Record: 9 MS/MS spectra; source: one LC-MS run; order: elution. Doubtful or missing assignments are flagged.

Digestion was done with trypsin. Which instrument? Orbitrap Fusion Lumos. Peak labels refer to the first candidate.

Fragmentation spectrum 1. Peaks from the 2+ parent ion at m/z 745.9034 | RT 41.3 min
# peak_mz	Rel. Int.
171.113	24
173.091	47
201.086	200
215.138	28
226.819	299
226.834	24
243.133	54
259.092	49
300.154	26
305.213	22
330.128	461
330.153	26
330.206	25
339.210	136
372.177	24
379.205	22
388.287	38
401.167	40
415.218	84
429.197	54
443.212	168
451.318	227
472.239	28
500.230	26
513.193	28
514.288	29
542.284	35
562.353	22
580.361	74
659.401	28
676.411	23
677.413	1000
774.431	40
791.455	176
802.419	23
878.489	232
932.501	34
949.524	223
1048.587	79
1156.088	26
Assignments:
ion	m/z
internal VA	171.113
a2	173.091
b2	201.086
internal EI-CO	215.138
internal EI	243.133
internal EE	259.092
whole tag	305.213
b3	330.128
internal EEI	372.177
a4	415.218
b4	443.212
y1	451.318
a5	514.288
b5	542.284
y2-H2O	562.353
y2	580.361
y3-H2O	659.401
y3	677.413
y4-NH3	774.431
y4	791.455
y5	878.489
y6-NH3	932.501
y6	949.524
y7	1048.587
Likeliest peptide: AEEIVASNPEK[+304.2071]
Confidence: confident
Mass error: -1.8 ppm | Matched intensity: 80% | Cleavages seen: 9 of 10

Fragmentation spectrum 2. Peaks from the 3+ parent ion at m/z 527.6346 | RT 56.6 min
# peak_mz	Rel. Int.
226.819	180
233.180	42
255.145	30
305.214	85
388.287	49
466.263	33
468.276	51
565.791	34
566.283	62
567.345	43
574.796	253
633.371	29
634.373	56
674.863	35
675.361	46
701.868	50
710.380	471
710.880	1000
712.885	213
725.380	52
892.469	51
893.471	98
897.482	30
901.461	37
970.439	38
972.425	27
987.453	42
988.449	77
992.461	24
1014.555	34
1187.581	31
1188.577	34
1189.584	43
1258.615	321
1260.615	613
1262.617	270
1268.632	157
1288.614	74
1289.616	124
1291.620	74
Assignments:
ion	m/z
whole tag	305.214
b1	468.276
b2	567.345
y6	901.461
y7	1014.555
Likeliest peptide: [+304.2071]-YVLAGEGNK[+304.2071] with a sodium ion in place of a proton (+21.982 Da) (unlocalised)
Confidence: doubtful

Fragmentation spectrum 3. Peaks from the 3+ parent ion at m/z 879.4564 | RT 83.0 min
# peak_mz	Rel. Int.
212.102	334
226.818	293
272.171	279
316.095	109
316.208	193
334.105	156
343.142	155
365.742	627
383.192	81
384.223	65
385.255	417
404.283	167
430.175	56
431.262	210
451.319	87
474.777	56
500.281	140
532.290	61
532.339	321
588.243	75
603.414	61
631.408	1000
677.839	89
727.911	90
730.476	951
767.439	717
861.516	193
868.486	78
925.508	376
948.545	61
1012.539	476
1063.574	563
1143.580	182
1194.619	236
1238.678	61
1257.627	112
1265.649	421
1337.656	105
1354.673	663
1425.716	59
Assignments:
ion	m/z
internal PN	212.102
y2	272.171
internal MSD-H2O	316.095
internal MSD	334.105
internal PNM	343.142
internal PAVD	383.192
y7++	384.223
y3	385.255
b1	404.283
internal M[+15.9949]APN	430.175
y4	500.281
b2	532.339
internal PNMSGT	588.243
a3	603.414
b3	631.408
y13++	677.839
b4	730.476
y7	767.439
b5	861.516
y8	868.486
y9	925.508
b6	948.545
y10	1012.539
b7	1063.574
y11	1143.580
y12	1257.627
y13-NH3	1337.656
y13	1354.673
y14	1425.716
Likeliest peptide: [+304.2071]-VQVVMSDM[+15.9949]APNMSGTPAVDIPR selected as M+1
Confidence: fairly confident
Matched intensity: 77% | Cleavages seen: 18 of 21

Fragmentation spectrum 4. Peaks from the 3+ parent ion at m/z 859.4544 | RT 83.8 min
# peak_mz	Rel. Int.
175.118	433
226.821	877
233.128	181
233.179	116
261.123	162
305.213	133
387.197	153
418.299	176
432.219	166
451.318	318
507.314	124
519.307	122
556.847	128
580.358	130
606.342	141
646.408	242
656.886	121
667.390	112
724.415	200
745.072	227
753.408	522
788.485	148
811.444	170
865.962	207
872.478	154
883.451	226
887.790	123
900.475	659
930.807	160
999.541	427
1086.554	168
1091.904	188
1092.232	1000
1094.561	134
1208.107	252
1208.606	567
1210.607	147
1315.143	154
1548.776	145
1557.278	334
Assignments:
ion	m/z
y1	175.118
whole tag	305.213
y3	432.219
b3++	507.314
b4++	556.847
b6++	656.886
b9++	865.962
Likeliest peptide: [+304.2071]-FK[+304.2071]EVAEAW[+31.9898]EVLSDEQR
Confidence: tentative

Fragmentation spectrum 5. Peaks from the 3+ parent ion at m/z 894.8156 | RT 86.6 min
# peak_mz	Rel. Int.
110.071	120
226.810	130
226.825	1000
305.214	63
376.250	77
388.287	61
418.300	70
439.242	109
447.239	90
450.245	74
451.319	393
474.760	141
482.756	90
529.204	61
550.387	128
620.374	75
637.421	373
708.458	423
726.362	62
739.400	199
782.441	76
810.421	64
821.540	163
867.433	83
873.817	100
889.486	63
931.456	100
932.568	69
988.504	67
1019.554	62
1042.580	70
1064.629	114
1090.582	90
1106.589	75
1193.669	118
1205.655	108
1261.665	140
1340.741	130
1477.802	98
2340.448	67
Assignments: no assignments
Likeliest peptide: no reliable match

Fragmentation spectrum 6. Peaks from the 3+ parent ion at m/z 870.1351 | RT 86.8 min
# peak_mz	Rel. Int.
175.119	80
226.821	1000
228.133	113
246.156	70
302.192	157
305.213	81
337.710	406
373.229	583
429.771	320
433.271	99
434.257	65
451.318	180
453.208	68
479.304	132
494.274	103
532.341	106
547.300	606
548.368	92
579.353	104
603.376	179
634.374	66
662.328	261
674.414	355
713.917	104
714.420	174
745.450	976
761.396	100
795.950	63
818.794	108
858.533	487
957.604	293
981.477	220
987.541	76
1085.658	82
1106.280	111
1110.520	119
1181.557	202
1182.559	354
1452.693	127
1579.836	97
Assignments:
ion	m/z
y1	175.119
internal VQ	228.133
y2	246.156
whole tag	305.213
b1	433.271
b2	532.341
y5	547.300
b3	603.376
y6	662.328
b4	674.414
b5	745.450
y7	761.396
b6	858.533
b7	957.604
y9	981.477
b8	1085.658
y10	1110.520
y11	1181.557
y11 iso1	1182.559
Likeliest peptide: [+304.2071]-QVAAALVQAGNVAEGYVN[+0.9840]GMLAR selected as M+1
Confidence: fairly confident
Matched intensity: 54% | Cleavages seen: 16 of 22

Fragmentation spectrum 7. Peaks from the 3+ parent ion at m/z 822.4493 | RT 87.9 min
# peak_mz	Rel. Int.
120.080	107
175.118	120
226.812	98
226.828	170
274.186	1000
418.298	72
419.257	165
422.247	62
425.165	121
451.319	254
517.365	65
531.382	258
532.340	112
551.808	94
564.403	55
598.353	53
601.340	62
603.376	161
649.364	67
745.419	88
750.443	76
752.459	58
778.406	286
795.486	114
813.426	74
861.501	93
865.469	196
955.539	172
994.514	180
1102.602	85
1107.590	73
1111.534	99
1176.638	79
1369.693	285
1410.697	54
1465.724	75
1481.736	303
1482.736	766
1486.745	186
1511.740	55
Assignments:
ion	m/z
F immonium	120.080
b1	418.298
y1	451.319
b2	517.365
y2	598.353
y3	745.419
y4-CH4SO	752.459
b6	861.501
b9	1176.638
Likeliest peptide: [+304.2071]-LVGESALSDLTQEAFM[+15.9949]K[+304.2071] selected as M+2
Confidence: fairly confident
Matched intensity: 13% | Cleavages seen: 7 of 16

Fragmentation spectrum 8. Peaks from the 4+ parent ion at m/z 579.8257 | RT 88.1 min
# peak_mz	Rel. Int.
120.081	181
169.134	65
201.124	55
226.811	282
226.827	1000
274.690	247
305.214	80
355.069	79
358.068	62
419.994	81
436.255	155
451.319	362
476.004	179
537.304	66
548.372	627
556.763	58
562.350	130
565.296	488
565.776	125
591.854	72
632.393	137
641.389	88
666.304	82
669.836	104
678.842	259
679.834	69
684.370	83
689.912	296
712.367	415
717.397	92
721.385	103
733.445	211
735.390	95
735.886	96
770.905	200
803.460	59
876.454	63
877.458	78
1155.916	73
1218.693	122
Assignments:
ion	m/z
F immonium	120.081
internal IS	201.124
y2++	274.690
whole tag	305.214
b1	436.255
y1	451.319
a2	537.304
y2	548.372
b2	565.296
y8++	591.854
y9++	641.389
a3	684.370
y10++	689.912
b3	712.367
Likeliest peptide: [+304.2071]-MEFPEPVISIAVEPK[+304.2071] plus a sodium ion in place of a proton (+21.982 Da), site not determined
Confidence: fairly confident

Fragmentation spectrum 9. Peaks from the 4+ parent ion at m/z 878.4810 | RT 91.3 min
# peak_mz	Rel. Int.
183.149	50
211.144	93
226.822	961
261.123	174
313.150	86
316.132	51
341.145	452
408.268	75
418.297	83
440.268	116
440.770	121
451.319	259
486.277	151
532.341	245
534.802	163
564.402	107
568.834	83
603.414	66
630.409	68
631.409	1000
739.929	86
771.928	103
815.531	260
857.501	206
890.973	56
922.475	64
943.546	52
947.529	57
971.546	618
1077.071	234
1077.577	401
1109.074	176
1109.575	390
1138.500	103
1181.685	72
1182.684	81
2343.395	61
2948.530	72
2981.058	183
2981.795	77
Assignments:
ion	m/z
internal PAM[+15.9949]	316.132
internal PEN	341.145
y5-CH4SO++	408.268
b1	418.297
y5++	440.268
y5++ iso1	440.770
y1	451.319
b2	532.341
y2	564.402
a3	603.414
b3	631.409
y5-CH4SO	815.531
b5	857.501
y15++	922.475
a6	943.546
b6	971.546
y18-CH4SO++	1077.071
y18-CH4SO++ iso1	1077.577
y18++	1109.074
y18++ iso1	1109.575
b8	1181.685
b8 iso1	1182.684
Likeliest peptide: [+304.2071]-LNVPENPIIPYIEGDGIGVDVTPAM[+15.9949]LK[+304.2071] with a sodium ion in place of a proton (+21.982 Da) (unlocalised)
Confidence: tentative